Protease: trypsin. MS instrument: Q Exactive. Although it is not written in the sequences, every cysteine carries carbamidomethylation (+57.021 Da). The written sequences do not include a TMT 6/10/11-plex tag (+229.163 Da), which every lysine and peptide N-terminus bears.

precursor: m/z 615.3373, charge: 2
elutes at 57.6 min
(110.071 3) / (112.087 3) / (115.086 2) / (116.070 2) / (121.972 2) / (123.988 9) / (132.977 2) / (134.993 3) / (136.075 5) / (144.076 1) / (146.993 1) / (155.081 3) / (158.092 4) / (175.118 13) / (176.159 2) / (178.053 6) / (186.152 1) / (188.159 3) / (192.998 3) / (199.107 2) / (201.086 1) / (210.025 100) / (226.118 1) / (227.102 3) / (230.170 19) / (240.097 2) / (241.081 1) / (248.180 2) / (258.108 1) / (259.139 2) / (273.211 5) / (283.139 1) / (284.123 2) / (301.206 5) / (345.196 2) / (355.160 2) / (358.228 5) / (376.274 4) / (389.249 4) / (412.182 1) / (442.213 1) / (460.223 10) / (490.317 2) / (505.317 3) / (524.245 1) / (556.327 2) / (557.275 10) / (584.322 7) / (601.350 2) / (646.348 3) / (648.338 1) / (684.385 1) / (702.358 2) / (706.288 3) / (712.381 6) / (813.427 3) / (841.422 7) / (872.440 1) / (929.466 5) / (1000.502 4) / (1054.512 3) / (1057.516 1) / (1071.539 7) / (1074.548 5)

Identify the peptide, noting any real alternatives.
AGPEQELTR (confidence 0.99)

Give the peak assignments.
112.087: imm(R-NH3)
158.092: y1-NH3
175.118: y1
230.170: cleaved tag
259.139: y2-NH3
273.211: a1
284.123: GPE internal
301.206: b1
355.160: PEQ internal
358.228: b2
389.249: y3
412.182: GPEQ internal
556.327: a4
584.322: b4
646.348: y5
684.385: a5
712.381: b5
813.427: a6
841.422: b6
872.440: y7
929.466: y8

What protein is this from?
Conserved oligomeric Golgi complex subunit 7 (COG7, P83436), residues 305 to 313.